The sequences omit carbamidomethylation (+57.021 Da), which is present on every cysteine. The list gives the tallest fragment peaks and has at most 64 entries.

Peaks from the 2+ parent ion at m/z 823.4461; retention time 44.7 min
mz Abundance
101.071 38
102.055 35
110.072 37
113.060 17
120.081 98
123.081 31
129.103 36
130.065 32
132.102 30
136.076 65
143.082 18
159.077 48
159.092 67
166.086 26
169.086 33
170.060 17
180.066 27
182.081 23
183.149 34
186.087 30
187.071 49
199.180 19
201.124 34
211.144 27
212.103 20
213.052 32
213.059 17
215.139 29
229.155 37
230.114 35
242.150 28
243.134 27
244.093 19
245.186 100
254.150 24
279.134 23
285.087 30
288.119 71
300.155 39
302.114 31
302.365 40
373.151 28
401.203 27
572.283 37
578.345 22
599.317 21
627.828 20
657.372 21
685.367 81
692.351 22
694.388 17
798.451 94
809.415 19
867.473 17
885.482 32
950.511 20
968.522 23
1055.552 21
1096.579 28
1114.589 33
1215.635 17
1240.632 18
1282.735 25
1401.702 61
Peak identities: y1+ = 132.102, y2+ = 245.186, b2+ = 159.077, b5+ = 572.283, b6+ = 685.367, b7+ = 798.451, b8+ = 885.482, b10+ = 1114.589, b11+ = 1215.635, b13+ = 1401.702, b8-H2O+ = 867.473, b9-H2O+ = 968.522, b10-H2O+ = 1096.579, b11-H2O++ = 599.317, b12-H2O++ = 627.828, b13-H2O++ = 692.351, a6+ = 657.372, internal-TGE = 288.119, internal-GEL = 300.155, internal-TGEL = 401.203, immonium Q = 101.071, immonium E = 102.055, immonium H = 110.072, immonium Y = 136.076
Suggested sequence: TGYLHILSTQTGELL, confident, 99%
Modified residues: none | Bond coverage: 9 of 14 | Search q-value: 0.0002 | Protein: Outer membrane protein assembly factor BamB (bamB, Q5X521) | Residues: 335-349 | Organism: Legionella pneumophila | Observed mass: 1644.878 Da | Specificity: one end was not made by the enzyme | Stretches of unproven order: T1-G2, Y3-H5, T9-Q10, G12-E13

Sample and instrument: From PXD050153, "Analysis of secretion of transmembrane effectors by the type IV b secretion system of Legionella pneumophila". The biological source of the sample is Legionella pneumophila. Proteolysis was carried out with trypsin. Fragmentation by HCD; spectra measured on Q Exactive.